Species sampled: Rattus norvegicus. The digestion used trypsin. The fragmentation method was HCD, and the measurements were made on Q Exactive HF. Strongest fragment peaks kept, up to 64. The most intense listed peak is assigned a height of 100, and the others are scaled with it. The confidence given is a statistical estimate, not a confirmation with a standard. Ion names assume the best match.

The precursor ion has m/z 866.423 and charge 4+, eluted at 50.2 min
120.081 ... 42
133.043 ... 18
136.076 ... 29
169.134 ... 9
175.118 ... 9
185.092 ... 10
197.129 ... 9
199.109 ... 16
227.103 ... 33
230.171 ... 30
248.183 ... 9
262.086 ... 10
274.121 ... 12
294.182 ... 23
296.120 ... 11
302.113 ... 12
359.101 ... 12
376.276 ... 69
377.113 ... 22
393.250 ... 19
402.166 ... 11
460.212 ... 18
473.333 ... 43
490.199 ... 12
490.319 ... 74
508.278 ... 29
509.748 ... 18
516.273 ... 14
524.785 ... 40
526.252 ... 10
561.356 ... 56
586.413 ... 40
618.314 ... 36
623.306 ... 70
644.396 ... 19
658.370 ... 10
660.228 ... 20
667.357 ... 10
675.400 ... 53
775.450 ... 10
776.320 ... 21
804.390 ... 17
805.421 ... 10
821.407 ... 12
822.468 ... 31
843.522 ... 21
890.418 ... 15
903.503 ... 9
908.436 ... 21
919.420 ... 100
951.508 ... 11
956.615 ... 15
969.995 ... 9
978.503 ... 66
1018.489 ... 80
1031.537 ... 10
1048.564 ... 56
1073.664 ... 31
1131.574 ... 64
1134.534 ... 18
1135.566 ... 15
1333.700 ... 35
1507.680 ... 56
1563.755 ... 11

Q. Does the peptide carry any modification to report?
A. Yep: a TMT 6/10/11-plex tag on the N-terminus, carbamidomethylation on C3, carbamidomethylation on C8 and a TMT 6/10/11-plex tag on K26.

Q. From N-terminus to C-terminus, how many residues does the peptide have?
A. Length: 26 residues.

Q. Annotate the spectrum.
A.
* 376.276 = y1+ +K(tmt)
* 490.319 = y2+ +N
* 561.356 = y3+ +A
* 675.400 = y4+ +N
* 822.468 = y5+ +F
* 951.508 = y6+ +E
* 1048.564 = y7+ +P
* 524.785 = y7++
* 1333.700 = y10+ +PTS
* 667.357 = y10++
* 1563.755 = y12+ +DD
* 978.503 = y16++
* 618.314 = b3+ +(tmt)-DLC(cam)
* 804.390 = b4+ +W
* 919.420 = b5+ +D
* 1018.489 = b6+ +V
* 1131.574 = b7+ +L
* 1507.680 = b10+ +C(cam)TD
* 658.370 = y4-NH3+
* 1031.537 = y7-NH3+
* 516.273 = y7-NH3++
* 969.995 = y16-NH3++
* 169.134 = PV-CO internal
* 185.092 = SP internal
* 197.129 = PV internal
* 199.109 = PT internal
* 227.103 = PE internal
* 262.086 = C(cam)T internal
* 274.121 = LC(cam) internal
* 294.182 = PPV internal
* 302.113 = WD internal
* 359.101 = C(cam)TD-H2O internal
* 377.113 = C(cam)TD internal
* 393.250 = PPVV internal
* 490.199 = LC(cam)TD internal
* 508.278 = PPVVD internal
* 526.252 = PVVDD internal
* 623.306 = PPVVDD internal
* 120.081 = immonium F
* 133.043 = immonium C(cam)
* 230.171 = cleaved tag

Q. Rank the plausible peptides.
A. (tmt)-DLC(cam)WDVLC(cam)TDPPVVDDPTSPEFNANK(tmt)
Certainty: 99%